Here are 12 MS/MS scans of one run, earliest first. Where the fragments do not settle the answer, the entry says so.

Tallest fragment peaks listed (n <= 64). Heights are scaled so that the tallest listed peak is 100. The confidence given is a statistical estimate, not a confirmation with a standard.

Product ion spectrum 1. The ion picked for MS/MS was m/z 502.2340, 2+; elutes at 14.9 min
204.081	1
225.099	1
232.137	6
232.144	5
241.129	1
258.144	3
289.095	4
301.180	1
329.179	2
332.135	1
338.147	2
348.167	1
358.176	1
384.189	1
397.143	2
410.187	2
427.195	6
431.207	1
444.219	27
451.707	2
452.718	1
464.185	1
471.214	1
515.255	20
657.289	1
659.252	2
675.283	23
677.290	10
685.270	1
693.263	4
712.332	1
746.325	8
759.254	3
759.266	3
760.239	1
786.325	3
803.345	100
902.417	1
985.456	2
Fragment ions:
232.137	y2+
444.219	y4+
515.255	y5+
675.283	y6+
338.147	y6++
746.325	y7+
803.345	y8+
902.417	y9+
451.707	y9++
258.144	b3+
329.179	b4+
427.195	y4-NH3+
657.289	y6-H2O+
786.325	y8-NH3+
289.095	int(GAC(cam))
Sequence: TVGAC(cam)APDGR
P(correct): 0.99

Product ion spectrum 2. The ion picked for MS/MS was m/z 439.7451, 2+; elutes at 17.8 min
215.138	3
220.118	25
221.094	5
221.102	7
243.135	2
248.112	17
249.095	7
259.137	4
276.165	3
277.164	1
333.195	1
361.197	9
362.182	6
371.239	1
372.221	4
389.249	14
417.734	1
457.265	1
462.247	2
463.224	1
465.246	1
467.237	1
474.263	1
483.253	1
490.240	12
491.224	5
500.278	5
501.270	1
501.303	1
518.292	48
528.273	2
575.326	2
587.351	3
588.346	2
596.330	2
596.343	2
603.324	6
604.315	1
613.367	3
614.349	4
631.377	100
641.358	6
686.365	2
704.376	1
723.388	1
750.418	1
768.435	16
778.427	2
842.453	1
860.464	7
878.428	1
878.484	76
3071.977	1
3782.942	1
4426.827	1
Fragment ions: -
Sequence: unidentified

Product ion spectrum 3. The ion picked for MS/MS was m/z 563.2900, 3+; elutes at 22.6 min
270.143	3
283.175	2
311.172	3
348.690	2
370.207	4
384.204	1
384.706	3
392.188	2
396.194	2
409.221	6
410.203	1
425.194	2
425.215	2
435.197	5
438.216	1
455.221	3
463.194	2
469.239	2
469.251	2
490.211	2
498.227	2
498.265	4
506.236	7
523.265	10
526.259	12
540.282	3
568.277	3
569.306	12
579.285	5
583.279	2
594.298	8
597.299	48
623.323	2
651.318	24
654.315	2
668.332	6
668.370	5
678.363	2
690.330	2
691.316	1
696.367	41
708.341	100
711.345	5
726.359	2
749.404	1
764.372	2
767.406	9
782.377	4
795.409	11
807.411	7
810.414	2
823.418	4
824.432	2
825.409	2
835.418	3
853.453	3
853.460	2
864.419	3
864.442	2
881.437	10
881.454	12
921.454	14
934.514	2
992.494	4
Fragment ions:
921.454	y8+
992.494	y9+
526.259	b6+
696.367	b8+
348.690	b8++
767.406	b9+
384.204	b9++
506.236	b11++
726.359	b15++
678.363	b8-H2O+
749.404	b9-H2O+
864.419	b10-H2O+
498.265	a6+
668.370	a8+
Sequence: AKGGDPVAADEVLVEFA
P(correct): 0.65

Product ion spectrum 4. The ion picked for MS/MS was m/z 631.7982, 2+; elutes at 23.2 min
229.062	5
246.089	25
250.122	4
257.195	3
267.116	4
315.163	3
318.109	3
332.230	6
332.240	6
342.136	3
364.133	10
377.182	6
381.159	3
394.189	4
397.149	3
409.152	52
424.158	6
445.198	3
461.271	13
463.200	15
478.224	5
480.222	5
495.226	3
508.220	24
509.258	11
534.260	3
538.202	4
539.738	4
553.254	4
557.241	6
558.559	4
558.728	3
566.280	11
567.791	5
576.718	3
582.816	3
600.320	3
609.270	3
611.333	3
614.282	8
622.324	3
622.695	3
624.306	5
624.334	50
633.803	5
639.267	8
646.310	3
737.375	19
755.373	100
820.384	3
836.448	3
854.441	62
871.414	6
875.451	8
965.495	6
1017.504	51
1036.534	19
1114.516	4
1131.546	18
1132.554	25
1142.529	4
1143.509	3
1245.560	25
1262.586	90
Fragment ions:
332.230	y3+
461.271	y4+
624.334	y5+
755.373	y6+
854.441	y7+
1017.504	y8+
509.258	y8++
1131.546	y9+
566.280	y9++
246.089	b2+
409.152	b3+
508.220	b4+
639.267	b5+
257.195	y2-H2O+
1114.516	y9-NH3+
229.062	b2-NH3+
381.159	a3+
1262.586	parent+
315.163	int(EGK)
377.182	int(NYV)
557.241	int(YVMY)
1132.554	y9+ 13C
Sequence: MNYVMYEGKK
P(correct): 0.99

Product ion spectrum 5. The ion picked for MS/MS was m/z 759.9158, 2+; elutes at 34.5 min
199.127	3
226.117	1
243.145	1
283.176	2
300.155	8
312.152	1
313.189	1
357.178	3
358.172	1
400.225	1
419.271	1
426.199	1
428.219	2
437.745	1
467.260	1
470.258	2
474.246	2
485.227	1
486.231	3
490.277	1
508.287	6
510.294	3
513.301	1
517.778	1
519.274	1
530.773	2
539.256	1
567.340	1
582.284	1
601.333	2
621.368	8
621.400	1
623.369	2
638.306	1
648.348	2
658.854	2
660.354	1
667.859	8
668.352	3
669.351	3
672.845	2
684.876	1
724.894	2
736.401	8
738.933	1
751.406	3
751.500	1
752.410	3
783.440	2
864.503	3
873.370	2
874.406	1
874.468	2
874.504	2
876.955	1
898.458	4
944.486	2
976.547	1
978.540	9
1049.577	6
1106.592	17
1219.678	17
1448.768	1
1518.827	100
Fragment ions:
508.287	y4+
621.368	y5+
736.401	y6+
864.503	y7+
978.540	y8+
1049.577	y9+
1106.592	y10+
1219.678	y11+
667.859	y12++
300.155	b3+
470.258	b5+
783.440	b8+
898.458	b9+
490.277	y4-H2O+
601.333	y11-H2O++
658.854	y12-H2O++
638.306	b7-NH3+
751.406	parent-NH3++
1518.827	parent+
357.178	int(DLGA)
358.172	int(NKD)
Sequence: ALDLGANKDIYVAR
P(correct): 0.99

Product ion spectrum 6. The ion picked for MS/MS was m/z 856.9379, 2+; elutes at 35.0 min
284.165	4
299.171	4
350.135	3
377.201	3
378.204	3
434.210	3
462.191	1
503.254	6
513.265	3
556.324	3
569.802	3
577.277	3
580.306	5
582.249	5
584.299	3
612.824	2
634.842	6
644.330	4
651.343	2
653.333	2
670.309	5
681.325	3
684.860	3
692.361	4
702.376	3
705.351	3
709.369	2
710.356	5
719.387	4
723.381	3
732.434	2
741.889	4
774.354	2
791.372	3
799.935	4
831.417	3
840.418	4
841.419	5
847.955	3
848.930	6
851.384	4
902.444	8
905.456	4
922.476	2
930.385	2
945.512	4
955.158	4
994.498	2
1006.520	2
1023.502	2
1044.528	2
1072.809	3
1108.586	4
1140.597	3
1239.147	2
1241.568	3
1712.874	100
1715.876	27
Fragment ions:
377.201	y3+
577.277	y5+
634.842	y11++
692.361	y12++
582.249	b5+
681.325	b6+
922.476	b8+
1023.502	b9+
791.372	b7-H2O+
503.254	b9-H2O++
710.356	b13-H2O++
Sequence: N(deam)TIDHVQITIAETEK
P(correct): 0.80

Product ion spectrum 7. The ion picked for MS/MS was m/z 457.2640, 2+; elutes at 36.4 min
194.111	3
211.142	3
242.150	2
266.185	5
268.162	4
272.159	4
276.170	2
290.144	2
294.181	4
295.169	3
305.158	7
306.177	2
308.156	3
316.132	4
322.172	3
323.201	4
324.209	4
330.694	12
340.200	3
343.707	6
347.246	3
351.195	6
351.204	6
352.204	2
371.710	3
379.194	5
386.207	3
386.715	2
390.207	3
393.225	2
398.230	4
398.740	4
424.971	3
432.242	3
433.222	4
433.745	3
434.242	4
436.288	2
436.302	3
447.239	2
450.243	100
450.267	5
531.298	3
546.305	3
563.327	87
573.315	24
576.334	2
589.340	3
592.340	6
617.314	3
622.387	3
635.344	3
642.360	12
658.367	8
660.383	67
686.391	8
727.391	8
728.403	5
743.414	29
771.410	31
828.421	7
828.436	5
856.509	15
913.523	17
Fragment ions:
393.225	y3+
450.243	y4+
563.327	y5+
660.383	y6+
330.694	y6++
743.414	y7+
856.509	y8+
351.204	b4+
592.340	b7+
305.158	y2-NH3+
433.222	y4-NH3+
546.305	y5-NH3+
913.523	parent+
211.142	int(PL)
242.150	int(LGA)
276.170	int(LT(-h2o)P-H2O)
294.181	int(LT(-h2o)P)
Sequence: GLT(-h2o)PLGAFR
P(correct): 0.90

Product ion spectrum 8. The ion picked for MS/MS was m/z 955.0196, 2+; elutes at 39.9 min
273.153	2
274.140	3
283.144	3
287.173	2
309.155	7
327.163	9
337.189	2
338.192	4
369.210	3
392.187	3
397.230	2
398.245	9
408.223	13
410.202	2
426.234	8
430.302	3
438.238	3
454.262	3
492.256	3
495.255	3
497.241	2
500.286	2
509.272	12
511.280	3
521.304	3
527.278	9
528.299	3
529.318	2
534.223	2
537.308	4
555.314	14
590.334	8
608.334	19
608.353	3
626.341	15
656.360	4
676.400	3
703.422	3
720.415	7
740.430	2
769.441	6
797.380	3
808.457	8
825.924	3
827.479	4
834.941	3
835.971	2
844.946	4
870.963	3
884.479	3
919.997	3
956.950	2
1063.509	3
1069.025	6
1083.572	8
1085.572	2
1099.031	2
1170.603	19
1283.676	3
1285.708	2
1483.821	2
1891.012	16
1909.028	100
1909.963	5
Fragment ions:
430.302	y4+
656.360	y6+
769.441	y7+
1083.572	y10+
1170.603	y11+
1283.676	y12+
1483.821	y14+
870.963	y17++
327.163	b4+
426.234	b5+
527.278	b6+
626.341	b7+
528.299	y5-NH3+
309.155	b4-H2O+
408.223	b5-H2O+
509.272	b6-H2O+
608.334	b7-H2O+
808.457	b9-H2O+
1909.028	parent+
555.314	int(PASVTV)
Sequence: APASVTVISGQEIE(-h2o)DGLIK
P(correct): 0.60
Alternative assignments: APASVTVISGQEIED(-h2o)GLIK 0.30

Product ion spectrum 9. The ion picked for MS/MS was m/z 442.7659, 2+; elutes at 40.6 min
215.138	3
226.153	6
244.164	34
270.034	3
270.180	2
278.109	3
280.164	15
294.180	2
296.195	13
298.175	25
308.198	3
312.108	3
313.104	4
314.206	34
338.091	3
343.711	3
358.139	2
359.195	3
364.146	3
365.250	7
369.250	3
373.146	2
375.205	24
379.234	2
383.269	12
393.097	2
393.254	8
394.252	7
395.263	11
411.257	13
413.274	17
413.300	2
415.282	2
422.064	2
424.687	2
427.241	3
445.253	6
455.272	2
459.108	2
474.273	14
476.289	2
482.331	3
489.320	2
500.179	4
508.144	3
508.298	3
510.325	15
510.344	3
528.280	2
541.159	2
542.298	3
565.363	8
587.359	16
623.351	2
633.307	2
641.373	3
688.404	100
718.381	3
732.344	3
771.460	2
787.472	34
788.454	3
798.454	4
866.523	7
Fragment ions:
244.164	y2+
375.205	y3+
474.273	y4+
587.359	y5+
294.180	y5++
688.404	y6+
787.472	y7+
298.175	b3+
411.257	b4+
510.325	b5+
641.373	b6+
226.153	y2-H2O+
280.164	b3-H2O+
393.254	b4-H2O+
623.351	b6-H2O+
270.180	a3+
482.331	a5+
215.138	int(TI)
296.195	int(VTI-H2O)
314.206	int(VTI)
413.274	int(VTIV)
Sequence: PVTIVMPK
P(correct): 0.99

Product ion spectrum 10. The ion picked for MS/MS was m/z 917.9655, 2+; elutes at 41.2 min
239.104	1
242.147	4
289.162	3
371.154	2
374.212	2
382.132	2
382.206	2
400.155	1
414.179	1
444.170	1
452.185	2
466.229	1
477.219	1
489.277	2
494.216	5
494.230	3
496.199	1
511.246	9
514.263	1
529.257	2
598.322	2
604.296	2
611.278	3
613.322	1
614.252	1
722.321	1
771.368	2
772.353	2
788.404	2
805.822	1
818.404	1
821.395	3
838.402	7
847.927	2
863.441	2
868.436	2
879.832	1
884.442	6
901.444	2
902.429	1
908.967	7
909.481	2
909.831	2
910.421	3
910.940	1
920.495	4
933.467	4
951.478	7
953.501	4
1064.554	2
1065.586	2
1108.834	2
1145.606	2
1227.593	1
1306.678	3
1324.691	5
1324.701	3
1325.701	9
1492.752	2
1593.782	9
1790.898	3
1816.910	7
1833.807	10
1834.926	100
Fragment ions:
289.162	y2+
489.277	y4+
604.296	y5+
838.402	y7+
951.478	y8+
1064.554	y9+
1324.691	y11+
1492.752	y13+
1593.782	y14+
242.147	b2+
511.246	b5+
771.368	b7+
884.442	b8+
821.395	y7-NH3+
933.467	y8-H2O+
1306.678	y11-H2O+
788.404	y14-H2O++
382.206	b4-H2O+
494.230	b5-NH3+
908.967	parent-H2O++
1834.926	parent+
Sequence: LQTGE(-h2o)PYLIFSDTVNR
P(correct): 0.55
Alternative assignments: LQT(-h2o)GEPYLIFSDTVNR 0.35

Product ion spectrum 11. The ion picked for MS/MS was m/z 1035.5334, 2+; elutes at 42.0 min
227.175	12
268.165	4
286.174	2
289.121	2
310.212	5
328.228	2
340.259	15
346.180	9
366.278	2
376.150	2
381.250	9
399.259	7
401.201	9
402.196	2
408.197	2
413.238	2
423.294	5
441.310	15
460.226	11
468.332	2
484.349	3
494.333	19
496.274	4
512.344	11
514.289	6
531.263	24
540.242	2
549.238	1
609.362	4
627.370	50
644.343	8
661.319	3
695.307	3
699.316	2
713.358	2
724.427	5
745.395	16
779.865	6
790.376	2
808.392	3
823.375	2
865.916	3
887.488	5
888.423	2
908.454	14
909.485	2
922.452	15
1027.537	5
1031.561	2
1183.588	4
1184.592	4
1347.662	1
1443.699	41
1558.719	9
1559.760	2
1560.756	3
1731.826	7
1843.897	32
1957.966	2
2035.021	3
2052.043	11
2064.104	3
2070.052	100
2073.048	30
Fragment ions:
346.180	y4+
460.226	y5+
531.263	y6+
644.343	y7+
745.395	y8+
908.454	y9+
1183.588	y11+
1443.699	y13+
1558.719	y14+
779.865	y14++
865.916	y16++
1843.897	y17+
922.452	y17++
227.175	b2+
340.259	b3+
441.310	b4+
512.344	b5+
627.370	b6+
724.427	b7+
887.488	b8+
713.358	y13-H2O++
423.294	b4-H2O+
494.333	b5-H2O+
609.362	b6-H2O+
484.349	a5+
2070.052	parent+
268.165	int(ITA-H2O)
286.174	int(ITA)
376.150	int(DPY)
399.259	int(IITA)
401.201	int(ITAD)
540.242	int(FQYT)
699.316	int(PYFQY)
1184.592	y11+ 13C
Sequence: IIITADPYFQYTLANGGGR
P(correct): 0.99

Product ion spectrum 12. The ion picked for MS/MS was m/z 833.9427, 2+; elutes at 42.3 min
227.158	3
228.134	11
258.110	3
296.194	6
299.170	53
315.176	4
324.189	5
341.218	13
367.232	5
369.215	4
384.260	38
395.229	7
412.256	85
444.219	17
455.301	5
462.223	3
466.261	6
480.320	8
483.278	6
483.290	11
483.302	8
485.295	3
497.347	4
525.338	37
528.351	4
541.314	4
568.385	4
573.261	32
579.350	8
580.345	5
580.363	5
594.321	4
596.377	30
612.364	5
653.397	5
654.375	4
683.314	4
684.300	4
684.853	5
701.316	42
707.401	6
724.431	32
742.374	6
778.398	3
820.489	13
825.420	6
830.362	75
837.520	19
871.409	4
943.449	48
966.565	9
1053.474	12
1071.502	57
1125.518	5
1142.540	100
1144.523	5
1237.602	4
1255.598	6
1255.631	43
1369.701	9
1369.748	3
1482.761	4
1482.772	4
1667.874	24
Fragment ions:
315.176	y3+
444.219	y4+
573.261	y5+
701.316	y6+
830.362	y7+
943.449	y8+
1071.502	y9+
1142.540	y10+
1255.631	y11+
684.853	y12++
1482.761	y13+
299.170	b3+
412.256	b4+
525.338	b5+
596.377	b6+
724.431	b7+
837.520	b8+
966.565	b9+
683.314	y6-H2O+
684.300	y6-NH3+
1125.518	y10-NH3+
1237.602	y11-H2O+
395.229	b4-NH3+
579.350	b6-NH3+
707.401	b7-NH3+
820.489	b8-NH3+
384.260	a4+
497.347	a5+
568.385	a6+
825.420	parent-NH3++
228.134	int(IN)
258.110	int(EQ)
341.218	int(INI)
Sequence: AINIIAQLEQEES(-h2o)AR
P(correct): 0.75
Alternative assignments: AINIIAQLEQEE(-h2o)SAR 0.05

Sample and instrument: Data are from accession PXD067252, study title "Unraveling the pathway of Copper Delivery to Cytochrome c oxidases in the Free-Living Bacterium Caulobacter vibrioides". organism=Caulobacter vibrioides NA1000. The sample: strain: NA1000; material: whole cells. The digest was prepared with trypsin. Measured on timsTOF Pro.